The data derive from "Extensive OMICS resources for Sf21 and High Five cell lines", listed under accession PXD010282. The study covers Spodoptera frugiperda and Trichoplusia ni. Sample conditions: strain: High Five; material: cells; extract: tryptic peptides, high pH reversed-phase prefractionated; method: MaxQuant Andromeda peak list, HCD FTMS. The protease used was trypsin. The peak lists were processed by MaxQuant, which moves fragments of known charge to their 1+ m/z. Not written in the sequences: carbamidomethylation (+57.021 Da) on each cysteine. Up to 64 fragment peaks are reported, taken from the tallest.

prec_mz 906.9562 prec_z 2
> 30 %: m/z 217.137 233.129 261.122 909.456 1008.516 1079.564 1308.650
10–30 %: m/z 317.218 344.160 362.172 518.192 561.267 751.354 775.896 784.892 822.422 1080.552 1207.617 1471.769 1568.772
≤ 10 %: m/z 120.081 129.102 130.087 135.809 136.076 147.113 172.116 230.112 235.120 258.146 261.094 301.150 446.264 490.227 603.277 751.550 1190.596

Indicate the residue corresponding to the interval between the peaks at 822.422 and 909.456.
The peaks are 87.034 apart, matching serine (S) with residue mass 87.032.

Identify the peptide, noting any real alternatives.
MLPYTQAVSSTSTEGIK
Confidence in the match: confident

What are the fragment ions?
147.11 is y1, 317.22 is y3, 446.26 is y4, 822.42 is y8, 909.46 is y9, 1008.52 is y10, 1079.56 is y11, 1207.62 is y12, 1308.65 is y13, 1568.77 is y15, 784.89 is y15++, 129.10 is y1-H2O, 130.09 is y1-NH3, 1190.60 is y12-NH3, 775.90 is y15-H2O++, 217.14 is a2, 230.11 is int. TQ, 233.13 is int. PY-CO, 258.15 is int. AVS, 261.12 is int. PY, 301.15 is int. TQA, 344.16 is int. PYT-H2O, 362.17 is int. PYT, 490.23 is int. PYTQ, 561.27 is int. PYTQA, 136.08 is imm. Y